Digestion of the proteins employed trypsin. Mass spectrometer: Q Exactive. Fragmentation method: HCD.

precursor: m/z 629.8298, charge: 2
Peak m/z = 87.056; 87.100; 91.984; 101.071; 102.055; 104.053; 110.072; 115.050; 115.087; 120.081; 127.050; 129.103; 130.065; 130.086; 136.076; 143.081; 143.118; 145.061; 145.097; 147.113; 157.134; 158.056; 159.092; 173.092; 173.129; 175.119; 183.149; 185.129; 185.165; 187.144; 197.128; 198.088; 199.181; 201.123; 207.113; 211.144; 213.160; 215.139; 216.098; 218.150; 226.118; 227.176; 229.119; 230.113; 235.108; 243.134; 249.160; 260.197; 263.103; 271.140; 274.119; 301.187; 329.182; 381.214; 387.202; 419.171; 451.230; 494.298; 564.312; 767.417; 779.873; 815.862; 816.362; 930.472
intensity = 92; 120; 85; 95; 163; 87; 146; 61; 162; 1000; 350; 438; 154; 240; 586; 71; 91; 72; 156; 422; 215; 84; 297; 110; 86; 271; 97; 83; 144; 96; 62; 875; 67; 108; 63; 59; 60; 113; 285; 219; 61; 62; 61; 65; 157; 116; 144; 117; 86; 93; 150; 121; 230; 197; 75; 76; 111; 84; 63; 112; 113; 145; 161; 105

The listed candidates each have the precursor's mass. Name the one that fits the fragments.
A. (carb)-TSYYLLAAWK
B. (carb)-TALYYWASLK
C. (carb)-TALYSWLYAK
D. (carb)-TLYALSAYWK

Candidate C.

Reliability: 0.90
Annotated peaks: b(2)-H2O (198.088), immonium Y (136.076), y(1)-H2O (129.103), y(1) (147.113), immonium W (159.092), b(2) (216.098), y(1)-NH3 (130.086), b(3) (329.182), y(2) (218.150), y(3) (381.214), a(3) (301.187), y(6) (767.417), y(2)-NH3 (201.123), y(7) (930.472), y(4) (494.298), int SWL (387.202), b(1) (145.061)